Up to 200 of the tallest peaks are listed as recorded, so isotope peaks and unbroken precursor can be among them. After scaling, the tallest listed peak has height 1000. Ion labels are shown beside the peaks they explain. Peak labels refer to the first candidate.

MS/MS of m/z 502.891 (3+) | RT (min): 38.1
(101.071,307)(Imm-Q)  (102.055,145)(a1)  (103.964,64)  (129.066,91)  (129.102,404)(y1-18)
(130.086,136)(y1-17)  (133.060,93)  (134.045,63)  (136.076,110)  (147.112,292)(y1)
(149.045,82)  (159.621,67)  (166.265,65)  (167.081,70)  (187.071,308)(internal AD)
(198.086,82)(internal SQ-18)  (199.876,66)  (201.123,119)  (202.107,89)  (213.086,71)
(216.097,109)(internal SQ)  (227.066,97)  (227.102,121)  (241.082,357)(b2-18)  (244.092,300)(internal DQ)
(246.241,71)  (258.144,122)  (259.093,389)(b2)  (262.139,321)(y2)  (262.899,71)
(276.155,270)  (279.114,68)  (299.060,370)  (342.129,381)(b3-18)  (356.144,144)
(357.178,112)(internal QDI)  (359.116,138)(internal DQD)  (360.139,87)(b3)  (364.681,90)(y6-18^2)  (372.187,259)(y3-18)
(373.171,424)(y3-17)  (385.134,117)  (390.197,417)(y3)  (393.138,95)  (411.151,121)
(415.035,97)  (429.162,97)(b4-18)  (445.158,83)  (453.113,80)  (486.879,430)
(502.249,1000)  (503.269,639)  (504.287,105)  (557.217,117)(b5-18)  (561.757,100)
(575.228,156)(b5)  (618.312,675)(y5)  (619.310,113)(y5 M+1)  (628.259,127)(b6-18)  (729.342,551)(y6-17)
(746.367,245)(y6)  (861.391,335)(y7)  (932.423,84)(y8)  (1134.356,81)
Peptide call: EETSQADQDIQDK (confidence 99%)
PTMs: none
Molecular formula: C59H95N17O29
Share of listed intensity explained: 59%
Bond coverage: 9 of 12
Protein: Ephexin-1 (NGEF, Q8N5V2)
Residues: 39-51
Taxon: Homo sapiens

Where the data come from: Taxonomy: Homo sapiens. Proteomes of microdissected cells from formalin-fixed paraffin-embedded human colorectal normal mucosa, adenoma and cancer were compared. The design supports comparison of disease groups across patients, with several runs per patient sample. Experimental condition: material: colorectal tissue, microdissected cells (FFPE); clinical group: normal mucosa. The digesting enzyme was trypsin. Fragmentation was done with HCD.